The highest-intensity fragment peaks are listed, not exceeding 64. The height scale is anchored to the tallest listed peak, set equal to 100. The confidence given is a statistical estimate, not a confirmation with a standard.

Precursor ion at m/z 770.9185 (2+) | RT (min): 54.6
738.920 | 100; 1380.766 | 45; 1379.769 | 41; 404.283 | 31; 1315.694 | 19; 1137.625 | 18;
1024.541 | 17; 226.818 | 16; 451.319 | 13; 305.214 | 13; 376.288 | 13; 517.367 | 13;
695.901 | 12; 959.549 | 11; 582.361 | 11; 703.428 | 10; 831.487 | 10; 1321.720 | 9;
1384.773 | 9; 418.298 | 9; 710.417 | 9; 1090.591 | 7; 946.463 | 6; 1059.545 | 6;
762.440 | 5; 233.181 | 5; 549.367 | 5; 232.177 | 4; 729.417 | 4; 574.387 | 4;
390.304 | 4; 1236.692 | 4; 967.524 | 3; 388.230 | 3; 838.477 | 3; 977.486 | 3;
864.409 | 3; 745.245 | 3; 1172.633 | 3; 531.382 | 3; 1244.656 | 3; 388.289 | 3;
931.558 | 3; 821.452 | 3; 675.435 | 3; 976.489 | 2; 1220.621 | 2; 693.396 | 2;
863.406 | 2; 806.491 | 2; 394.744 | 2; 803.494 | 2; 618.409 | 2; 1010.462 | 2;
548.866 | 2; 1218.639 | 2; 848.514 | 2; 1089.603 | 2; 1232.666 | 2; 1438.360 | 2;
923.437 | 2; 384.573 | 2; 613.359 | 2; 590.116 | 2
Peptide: [TMTpro]-LLSTSAM[Oxidation]EAAAR
Confidence: strong, 90%
PTMs: a TMTpro tag on the N-terminus and oxidation on M7
Formula: C58[13C]7H114N16[15N]2O22S
Mass error: -1.7 ppm
Share of listed intensity explained: 27%
Backbone bonds with an ion: 5 of 11
Source protein: Methyl-accepting chemotaxis protein (trg, Q6MJZ4)
Measured neutral mass: 1539.822 Da
Peak assignments: tag ion 305.214, y4 388.230, a1 390.304, b1 418.298, b2 531.382, b3 618.409, p-CH4SO^2+ 738.920, b5 806.491, y9 923.437, y10-CH4SO 946.463, y10 1010.462, y11-CH4SO 1059.545, b8-CH4SO 1089.603
Probable co-eluting peptide: [TMTpro]-VIGEQQMK[TMTpro]/2 at m/z 770.95, with y1 451.319, b2 517.367, b3 574.387, y2 582.361, b4 703.428, y3 710.417, b5 831.487, y4 838.477, b6 959.549, y5 967.524, y6 1024.541, b7 1090.591, y7 1137.625

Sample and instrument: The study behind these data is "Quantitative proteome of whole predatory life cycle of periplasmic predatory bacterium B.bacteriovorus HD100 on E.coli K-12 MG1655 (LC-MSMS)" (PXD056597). The sample under study is from Bdellovibrio bacteriovorus HD100. The sample: strain: HD100 and K-12 MG1655; material: cell pellet; genotype: wild type; medium: Ca/HEPES buffer. The proteins had been digested by trypsin. Acquisition was done on Orbitrap Fusion Lumos.